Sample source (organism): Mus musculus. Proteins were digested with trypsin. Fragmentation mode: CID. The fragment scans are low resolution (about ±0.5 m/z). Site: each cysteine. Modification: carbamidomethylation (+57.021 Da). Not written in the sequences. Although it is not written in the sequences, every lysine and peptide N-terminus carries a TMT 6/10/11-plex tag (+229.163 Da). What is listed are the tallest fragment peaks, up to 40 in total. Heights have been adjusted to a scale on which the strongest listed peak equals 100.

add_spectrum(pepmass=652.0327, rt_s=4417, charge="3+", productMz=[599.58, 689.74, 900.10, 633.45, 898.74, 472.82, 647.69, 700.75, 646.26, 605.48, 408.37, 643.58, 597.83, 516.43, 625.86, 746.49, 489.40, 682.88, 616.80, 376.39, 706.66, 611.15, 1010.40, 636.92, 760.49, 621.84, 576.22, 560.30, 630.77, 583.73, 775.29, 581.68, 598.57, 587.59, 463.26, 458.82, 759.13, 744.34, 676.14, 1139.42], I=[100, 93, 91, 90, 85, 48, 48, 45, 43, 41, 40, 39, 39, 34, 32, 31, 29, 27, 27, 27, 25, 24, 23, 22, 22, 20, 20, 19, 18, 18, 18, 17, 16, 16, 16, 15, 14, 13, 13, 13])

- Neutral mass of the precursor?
  1953.076 Da, which is the difference m/z − 1.00728 multiplied by 3.

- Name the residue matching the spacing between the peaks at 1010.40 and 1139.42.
  The gap is 129.02, which matches glutamate (E), residue mass 129.04.

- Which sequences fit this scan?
  - KVEESYALLCQR (confidence 0.99)

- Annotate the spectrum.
  * 463.26 = y3+
* 576.22 = y4+
* 760.49 = y6+
* 1010.40 = y8+
* 1139.42 = y9+
* 587.59 = b1+
* 408.37 = b3++
* 472.82 = b4++
* 516.43 = b5++
* 597.83 = b6++
* 633.45 = b7++
* 746.49 = b9++
* 689.74 = b8++ or y5+
* 646.26 = parent-H2O+++

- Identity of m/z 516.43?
  For m/z 516.43, the assignment is b5++: the first 5 residues (KVEES), charge 2+.

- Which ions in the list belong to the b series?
  b1, b3, b4, b5, b6, b7 and b9.